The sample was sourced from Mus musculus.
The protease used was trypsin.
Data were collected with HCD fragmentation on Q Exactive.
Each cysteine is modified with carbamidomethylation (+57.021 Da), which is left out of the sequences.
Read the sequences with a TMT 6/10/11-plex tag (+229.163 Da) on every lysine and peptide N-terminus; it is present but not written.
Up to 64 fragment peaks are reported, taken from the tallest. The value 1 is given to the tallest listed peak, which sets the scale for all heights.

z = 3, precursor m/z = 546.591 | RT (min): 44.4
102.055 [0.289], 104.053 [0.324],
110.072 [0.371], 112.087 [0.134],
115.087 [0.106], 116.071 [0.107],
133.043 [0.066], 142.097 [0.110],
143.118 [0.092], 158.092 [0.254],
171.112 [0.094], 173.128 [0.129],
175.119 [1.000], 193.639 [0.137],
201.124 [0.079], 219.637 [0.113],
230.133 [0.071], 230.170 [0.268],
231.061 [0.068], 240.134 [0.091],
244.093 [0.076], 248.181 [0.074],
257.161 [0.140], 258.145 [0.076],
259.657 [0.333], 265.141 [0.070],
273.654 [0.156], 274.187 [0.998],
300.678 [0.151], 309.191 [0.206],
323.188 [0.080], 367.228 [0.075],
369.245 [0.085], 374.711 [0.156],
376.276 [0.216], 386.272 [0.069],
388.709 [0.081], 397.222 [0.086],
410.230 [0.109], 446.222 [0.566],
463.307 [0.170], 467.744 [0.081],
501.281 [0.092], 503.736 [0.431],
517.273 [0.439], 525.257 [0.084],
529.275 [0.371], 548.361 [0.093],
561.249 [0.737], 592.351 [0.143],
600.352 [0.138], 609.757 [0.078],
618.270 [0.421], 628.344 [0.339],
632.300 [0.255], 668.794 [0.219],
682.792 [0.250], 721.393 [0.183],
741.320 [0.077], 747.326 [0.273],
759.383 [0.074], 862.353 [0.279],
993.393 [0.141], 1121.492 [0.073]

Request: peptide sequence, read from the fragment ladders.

In neutral form, the 3+ precursor at m/z 546.591 has a mass of 1636.751 Da.

y ladder, starting at 19.018 for water plus a proton, read from the C-terminus:
y1 175.119: +156.101 = R
y2 274.187: +99.068 = V
y4 517.273: +243.086 = a gap, perhaps D + Q, or E + N, or G + W
y5 632.300: +115.027 = D
y6 747.326: +115.026 = D
y7 862.353: +115.027 = D
y8 993.393: +131.040 = M
What is left from the last y ion to MH+: 644.37 = an unassigned stretch

The b ladder begins at 1.007 (a proton) and is read from the N-terminus:
b1 386.272: +385.265 = R with the terminal +229.16
b 1121.492: +735.220 = an unassigned stretch

Given the precursor mass, the b ion at 386.272 and the y ion at 993.393 break bonds that are 259.10 apart: a gap, perhaps C(+57.02) + V, or M + Q

Combined: R<gap 259.10>MDDD<gap 243.086>VR. These steps give only the mass of each gap.

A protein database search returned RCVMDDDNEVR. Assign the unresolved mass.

259.10 Da is C(+57.02)V, whose residues add up to 259.099.
243.086 Da is NE, whose residues add up to 243.086.
Its calculated mass is 1636.750 Da, and the precursor gives 1636.751.

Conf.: 99%
Interpreted peaks: 175.119 [y1] | 274.187 [y2] | 517.273 [y4] | 632.300 [y5] | 747.326 [y6] | 862.353 [y7] | 993.393 [y8] | 386.272 [b1] | 193.639 [b1^2] | 273.654 [b2^2] | 323.188 [b3^2] | 388.709 [b4^2] | 446.222 [b5^2] | 503.736 [b6^2] | 1121.492 [b7] | 561.249 [b7^2] | 618.270 [b8^2] | 682.792 [b9^2] | 158.092 [y1-NH3] | 257.161 [y2-NH3] | 529.275 [b2-NH3] | 265.141 [b2-NH3^2] | 628.344 [b3-NH3] | 759.383 [b4-NH3] | 609.757 [b8-NH3^2] | 231.061 [internal-DD] | 244.093 [internal-NE] | 102.055 [imm E] | 104.053 [imm M] | 112.087 [imm R-NH3] | 133.043 [imm C(cam)] | 230.170 [intact tag]